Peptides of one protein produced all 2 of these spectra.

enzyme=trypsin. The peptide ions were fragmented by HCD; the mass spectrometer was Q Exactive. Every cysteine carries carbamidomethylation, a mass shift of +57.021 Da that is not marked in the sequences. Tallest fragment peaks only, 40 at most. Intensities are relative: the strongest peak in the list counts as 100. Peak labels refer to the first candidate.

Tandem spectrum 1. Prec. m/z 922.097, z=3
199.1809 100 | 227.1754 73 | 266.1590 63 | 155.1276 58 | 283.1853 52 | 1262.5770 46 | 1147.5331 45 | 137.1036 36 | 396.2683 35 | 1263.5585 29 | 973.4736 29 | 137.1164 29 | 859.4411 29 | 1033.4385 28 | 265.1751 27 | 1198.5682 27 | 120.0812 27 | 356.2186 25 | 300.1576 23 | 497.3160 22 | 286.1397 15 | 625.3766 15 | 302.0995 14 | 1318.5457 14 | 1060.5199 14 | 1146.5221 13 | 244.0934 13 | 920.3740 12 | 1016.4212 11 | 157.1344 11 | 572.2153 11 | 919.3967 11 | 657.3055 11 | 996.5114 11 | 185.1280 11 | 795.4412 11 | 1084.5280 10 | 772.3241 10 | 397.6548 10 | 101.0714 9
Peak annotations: 155.1276 = y1 +K(+8), 283.1853 = y2 +Q, 396.2683 = y3 +I, 497.3160 = y4 +T, 625.3766 = y5 +Q, 859.4411 = y7 +SM(ox), 973.4736 = y8 +N, 1060.5199 = y9 +S, 1147.5331 = y10 +S, 1262.5770 = y11 +D, 227.1754 = b2 +LL, 356.2186 = b3 +E, 657.3055 = b6 +DGE, 772.3241 = b7 +D, 919.3967 = b8 +F, 1033.4385 = b9 +N, 1146.5221 = b10 +L, 137.1164 = y1-H2O, 265.1751 = y2-H2O, 266.1590 = y2-NH3, 795.4412 = y7-CH4SO, 996.5114 = y9-CH4SO, 1198.5682 = y11-CH4SO, 1016.4212 = b9-NH3, 199.1809 = a2, 157.1344 = internal-AL-CO, 185.1280 = internal-AL, 244.0934 = internal-GDA, 286.1397 = internal-LGD, 302.0995 = internal-EDG, 101.0714 = immonium Q, 120.0812 = immonium F
Top hit: LLEDGEDFNLGDALDSSNSM(ox)QTIQK(+8) - 99%

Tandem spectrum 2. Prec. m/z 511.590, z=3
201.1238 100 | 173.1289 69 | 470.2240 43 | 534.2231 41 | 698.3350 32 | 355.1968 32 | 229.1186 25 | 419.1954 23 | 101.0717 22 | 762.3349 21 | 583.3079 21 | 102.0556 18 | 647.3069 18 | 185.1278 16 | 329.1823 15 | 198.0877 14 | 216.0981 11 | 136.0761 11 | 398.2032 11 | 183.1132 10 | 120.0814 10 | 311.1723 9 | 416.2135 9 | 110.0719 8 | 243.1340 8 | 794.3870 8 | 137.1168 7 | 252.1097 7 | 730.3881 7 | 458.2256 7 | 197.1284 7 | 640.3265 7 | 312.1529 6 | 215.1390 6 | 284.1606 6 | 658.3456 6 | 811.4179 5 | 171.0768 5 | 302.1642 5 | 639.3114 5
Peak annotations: 185.1278 = y1 +R(+10), 419.1954 = y3 +SM(ox), 534.2231 = y4 +D, 647.3069 = y5 +L, 762.3349 = y6 +D, 201.1238 = b2 +TV, 329.1823 = b3 +Q, 416.2135 = b4 +S, 658.3456 = b6 +LE, 355.1968 = y3-CH4SO, 470.2240 = y4-CH4SO, 583.3079 = y5-CH4SO, 698.3350 = y6-CH4SO, 811.4179 = y7-CH4SO, 183.1132 = b2-H2O, 311.1723 = b3-H2O, 312.1529 = b3-NH3, 398.2032 = b4-H2O, 640.3265 = b6-H2O, 173.1289 = a2, 198.0877 = internal-QS-H2O, 215.1390 = internal-LE-CO, 216.0981 = internal-QS, 229.1186 = internal-ID, 243.1340 = internal-LE, 458.2256 = internal-QSLE, 101.0717 = immonium Q, 102.0556 = immonium E
Top hit: TVQSLEIDLDSM(ox)R(+10) - 99%

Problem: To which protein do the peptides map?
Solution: Keratin, type I cytoskeletal 18 (KRT18, P05783, Homo sapiens).

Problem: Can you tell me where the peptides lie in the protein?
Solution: TVQSLEIDLDSMR (302-314), LLEDGEDFNLGDALDSSNSMQTIQK (383-407).

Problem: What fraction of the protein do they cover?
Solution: They cover 9% of the protein, 38 of its 430 residues.